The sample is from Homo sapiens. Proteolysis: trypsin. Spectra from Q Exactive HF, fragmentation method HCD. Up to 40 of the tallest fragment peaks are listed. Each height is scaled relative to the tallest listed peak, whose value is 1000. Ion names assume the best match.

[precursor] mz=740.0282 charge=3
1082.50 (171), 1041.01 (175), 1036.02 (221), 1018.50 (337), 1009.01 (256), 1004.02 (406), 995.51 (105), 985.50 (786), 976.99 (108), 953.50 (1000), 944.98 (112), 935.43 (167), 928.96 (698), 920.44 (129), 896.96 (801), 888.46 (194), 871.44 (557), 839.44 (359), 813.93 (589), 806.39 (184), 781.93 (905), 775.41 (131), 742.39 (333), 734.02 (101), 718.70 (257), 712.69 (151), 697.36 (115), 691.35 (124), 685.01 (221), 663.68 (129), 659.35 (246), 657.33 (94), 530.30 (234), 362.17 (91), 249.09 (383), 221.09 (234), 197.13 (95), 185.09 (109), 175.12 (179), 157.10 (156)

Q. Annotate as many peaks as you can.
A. y(1) at 175.12, y(4) at 530.30, y(5) at 659.35, y(6) at 806.39, y(7) at 935.43, y(8) at 1082.50, y(12) 2+ at 813.93, y(13) 2+ at 871.44, y(14) 2+ at 928.96, y(15) 2+ at 985.50, y(15) 3+ at 657.33, y(16) 2+ at 1036.02, b(2) at 249.09, b(3) at 362.17, y(6)-CH4SO at 742.39, y(8)-CH4SO at 1018.50, y(12)-CH4SO 2+ at 781.93, y(13)-CH4SO 2+ at 839.44, y(14)-CH4SO 2+ at 896.96, y(14)-NH3 2+ at 920.44, y(15)-CH4SO 2+ at 953.50, y(15)-NH3 2+ at 976.99, y(16)-CH4SO 2+ at 1004.02, b(2)-CH4SO at 185.09, a(2) at 221.09, p-CH4SO 3+ at 718.70, p-H2O 3+ at 734.02

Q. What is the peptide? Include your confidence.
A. M[+15.9949]TLDDFRIKFEM[+15.9949]EQNLR (0.99)